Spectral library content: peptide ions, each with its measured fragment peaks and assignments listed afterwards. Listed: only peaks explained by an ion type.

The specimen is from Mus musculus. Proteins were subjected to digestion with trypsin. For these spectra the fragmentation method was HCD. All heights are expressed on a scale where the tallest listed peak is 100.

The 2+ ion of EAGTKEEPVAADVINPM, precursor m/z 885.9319
[187.071,3] "internal-AD";[212.103,4] "internal-NP";[228.134,5] "internal-IN";[247.111,100] "y2"
[258.109,9] "b3";[286.139,2] "internal-ADV";[341.144,2] "b4-H2O";[343.143,5] "y3-H2O"
[344.127,9] "y3-NH3";[357.177,4] "internal-VAAD";[361.154,15] "y3";[397.208,9] "internal-EPVA"
[454.230,7] "internal-PVAAD";[462.227,2] "b9-H2O++";[471.231,2] "b9++";[497.746,6] "b10-H2O++"
[506.753,6] "b10++";[542.271,3] "b11++";[590.777,4] "b12-H2O++";[598.281,3] "b6-H2O"
[599.783,20] "b12++";[616.294,6] "b6";[649.317,2] "b13++";[727.326,9] "b7-H2O"
[745.336,12] "b7";[923.443,11] "b9-H2O";[941.460,12] "b9";[994.474,3] "b10-H2O"
[1012.494,7] "b10";[1065.512,2] "b11-H2O";[1083.526,6] "b11";[1180.550,5] "b12-H2O"
[1198.558,24] "b12";[1279.612,4] "b13-H2O";[1297.624,9] "b13";[1392.698,4] "b14-H2O"
[1410.710,10] "b14";[1506.736,5] "b15-H2O";[1524.750,20] "b15"
Est. probability: 99%

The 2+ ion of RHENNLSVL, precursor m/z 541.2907
[84.045,20] "immonium E-H2O";[86.097,58] "immonium L/I";[87.056,14] "immonium N";[102.055,23] "immonium E"
[110.071,37] "immonium H";[132.101,14] "y1";[159.112,5] "internal-SV-CO";[173.128,9] "internal-LS-CO"
[187.107,14] "internal-SV";[201.123,10] "internal-LS";[231.170,17] "y2";[326.151,57] "b5++"
[382.692,22] "b6++";[417.204,100] "b7-H2O++";[426.209,24] "b7++";[466.738,4] "b8-H2O++"
[651.295,27] "b5";[736.382,5] "a6";[764.375,9] "b6";[823.415,9] "a7"
[833.401,34] "b7-H2O";[851.411,22] "b7"
Est. probability: 90%

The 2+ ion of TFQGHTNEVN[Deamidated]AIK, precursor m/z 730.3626
[147.113,91] "y1";[221.128,100] "a2";[249.123,30] "b2";[260.197,68] "y2"
[331.234,76] "y3";[377.182,13] "b3";[446.261,87] "y4";[504.759,10] "y9-H2O++"
[513.764,19] "y9++";[542.276,13] "y10++";[543.267,26] "a5";[545.329,24] "y5"
[571.261,23] "b5";[597.299,30] "y11-H2O++";[597.795,42] "y11-NH3++";[606.305,39] "y11++"
[672.308,19] "b6";[679.839,23] "y12++";[721.357,47] "precursor-H2O++";[721.856,49] "precursor-H2O++ M+1"
[786.352,10] "b7";[788.416,26] "y7";[889.463,58] "y8";[897.386,10] "b8-H2O"
[915.394,45] "b8";[996.453,13] "b9-H2O";[1014.464,54] "b9";[1026.520,28] "y9"
[1065.523,10] "y10-H2O";[1066.517,10] "y10-NH3";[1083.544,71] "y10";[1129.493,39] "b10"
[1172.528,10] "a11";[1182.516,14] "b11-H2O";[1183.512,16] "b11-NH3";[1194.574,22] "y11-NH3"
[1200.527,58] "b11";[1211.596,14] "y11";[1313.612,18] "b12";[1314.609,19] "b12 M+1"
Est. probability: 99%

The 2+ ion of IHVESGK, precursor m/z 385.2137
[147.113,18] "y1";[204.134,7] "y2";[209.139,7] "internal-HV-CO";[223.155,13] "a2"
[229.118,3] "internal-VE";[237.134,9] "internal-HV";[251.150,31] "b2";[291.166,26] "y3"
[328.672,100] "y6++";[350.219,4] "b3";[402.198,8] "y4-H2O";[420.209,13] "y4"
[501.271,3] "y5-H2O";[519.277,41] "y5";[656.336,13] "y6"
Est. probability: 99%

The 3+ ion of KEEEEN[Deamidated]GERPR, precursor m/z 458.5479
[175.119,7] "y1";[214.640,2] "y3++";[240.134,6] "b2-H2O";[241.082,5] "internal-EE-H2O"
[258.143,2] "b2";[259.092,3] "internal-EE";[272.172,7] "y2";[307.672,83] "y5++"
[365.186,8] "y6++";[411.246,3] "y3-NH3";[428.274,3] "y3";[429.706,9] "y7++"
[452.872,58] "precursor-NH3+++";[494.229,13] "y8++";[549.744,11] "y9-H2O++";[558.749,41] "y9++"
[597.308,6] "y5-NH3";[614.264,24] "y10-H2O++";[623.270,100] "y10++";[712.341,3] "y6-NH3"
[743.275,3] "b6-NH3";[760.300,7] "b6"
Est. probability: 99%

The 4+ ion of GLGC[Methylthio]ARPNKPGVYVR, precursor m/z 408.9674
[143.118,95] "a2";[158.093,5] "y1-NH3";[171.113,16] "b2";[175.119,34] "y1"
[340.198,8] "internal-PNK";[345.700,72] "y6++";[434.164,14] "internal-GC[Methylthio]AR";[437.251,25] "y3"
[469.245,7] "y12+++";[488.252,70] "y13+++";[496.300,6] "internal-RPNK";[536.320,20] "y4"
[593.341,78] "y5";[628.865,18] "y11++";[690.394,100] "y6"
Est. probability: 99%